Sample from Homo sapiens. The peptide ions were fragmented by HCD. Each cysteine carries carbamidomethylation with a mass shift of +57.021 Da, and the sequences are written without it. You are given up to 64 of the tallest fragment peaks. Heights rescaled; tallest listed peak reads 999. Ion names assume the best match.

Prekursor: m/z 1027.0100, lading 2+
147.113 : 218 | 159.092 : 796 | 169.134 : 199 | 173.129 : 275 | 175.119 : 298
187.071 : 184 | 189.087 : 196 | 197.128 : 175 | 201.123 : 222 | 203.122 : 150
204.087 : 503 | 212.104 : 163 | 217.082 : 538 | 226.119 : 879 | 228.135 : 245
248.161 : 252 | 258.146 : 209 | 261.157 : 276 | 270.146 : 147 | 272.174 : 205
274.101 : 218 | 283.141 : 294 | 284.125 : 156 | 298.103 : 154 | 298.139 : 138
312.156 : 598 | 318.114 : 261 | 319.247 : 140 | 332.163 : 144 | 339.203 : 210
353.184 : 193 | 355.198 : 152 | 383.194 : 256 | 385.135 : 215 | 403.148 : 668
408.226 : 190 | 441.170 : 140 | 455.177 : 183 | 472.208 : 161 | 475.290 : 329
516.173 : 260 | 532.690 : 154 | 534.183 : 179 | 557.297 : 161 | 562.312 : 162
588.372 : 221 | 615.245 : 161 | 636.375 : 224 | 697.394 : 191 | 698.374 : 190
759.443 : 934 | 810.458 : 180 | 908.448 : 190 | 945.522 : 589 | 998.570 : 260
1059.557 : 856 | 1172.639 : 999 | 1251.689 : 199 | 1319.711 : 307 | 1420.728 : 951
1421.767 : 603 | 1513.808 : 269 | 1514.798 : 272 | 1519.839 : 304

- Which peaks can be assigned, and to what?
  147.113 y1+ +K, 248.161 y2+ +T, 475.290 y4+ +NI, 588.372 y5+ +L, 759.443 y7+ +GN, 945.522 y8+ +W, 1059.557 y9+ +N, 1172.639 y10+ +I, 1319.711 y11+ +F, 1519.839 y13+ +VT, 217.082 b2+ +SE, 274.101 b3+ +G, 403.148 b4+ +E, 534.183 b5+ +M, 385.135 b4-H2O+, 516.173 b5-H2O+, 615.245 b6-H2O+, 189.087 a2+, 173.129 int VT-CO, 187.071 int EG, 201.123 int VT, 228.135 int IN, 318.114 int GEM, 332.163 int MVT, 159.092 Imm-W

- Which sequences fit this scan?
  SEGEMVTFINWGNLNITK
Probability correct: 0.99

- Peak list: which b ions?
  b2, b3, b4 and b5.

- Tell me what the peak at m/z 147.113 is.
  The identity of the m/z 147.113 peak is y1+: the last residue (K), charge 1+.